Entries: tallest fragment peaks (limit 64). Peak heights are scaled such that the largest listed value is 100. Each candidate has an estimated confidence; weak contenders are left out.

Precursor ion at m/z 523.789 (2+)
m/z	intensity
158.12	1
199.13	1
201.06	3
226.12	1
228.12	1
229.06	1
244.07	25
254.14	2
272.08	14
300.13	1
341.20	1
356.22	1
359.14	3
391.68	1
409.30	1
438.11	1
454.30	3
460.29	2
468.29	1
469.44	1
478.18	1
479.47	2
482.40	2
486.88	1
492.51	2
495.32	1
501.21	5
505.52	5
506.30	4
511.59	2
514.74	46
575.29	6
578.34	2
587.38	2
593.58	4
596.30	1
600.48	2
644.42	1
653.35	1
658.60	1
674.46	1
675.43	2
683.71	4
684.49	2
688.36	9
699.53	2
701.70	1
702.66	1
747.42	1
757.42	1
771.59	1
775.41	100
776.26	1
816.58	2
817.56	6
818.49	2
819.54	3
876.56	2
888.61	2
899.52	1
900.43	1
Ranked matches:
* (cam)-TLSIDAIEK, 70%
Observed mass: 1045.563 Da
Peak annotations:
244.07: a2
272.08: b2
359.14: b3
454.30: b4-H2O
460.29: y4
514.74: precursor-H2O^2+
575.29: y5
688.36: y6
775.41: y7
776.26: y7 iso1
888.61: y8

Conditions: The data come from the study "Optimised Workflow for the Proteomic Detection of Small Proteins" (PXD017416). The sample was sourced from Bacillus subtilis subsp. subtilis str. 168. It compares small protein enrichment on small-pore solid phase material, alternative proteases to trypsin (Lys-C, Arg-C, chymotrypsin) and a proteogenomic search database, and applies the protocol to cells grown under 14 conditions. Cells sonicated; optional small-protein enrichment on 8.5 nm pore styrene-divinylbenzene resin; TCEP/iodoacetamide; digestion with trypsin, Lys-C or Arg-C (RapiGest in main experiment); C18 tips; nanoLC C18 20 cm; top20 CID on Orbitrap Elite or top10 HCD on Q Exactive. Experimental condition: strain: 168 trp+; material: cells; extract: trypsin digest; method: LTQ Orbitrap Elite, CID. The sample was digested using trypsin. Peptides were fragmented with CID. MS2 resolution: low (0.5 m/z tolerance).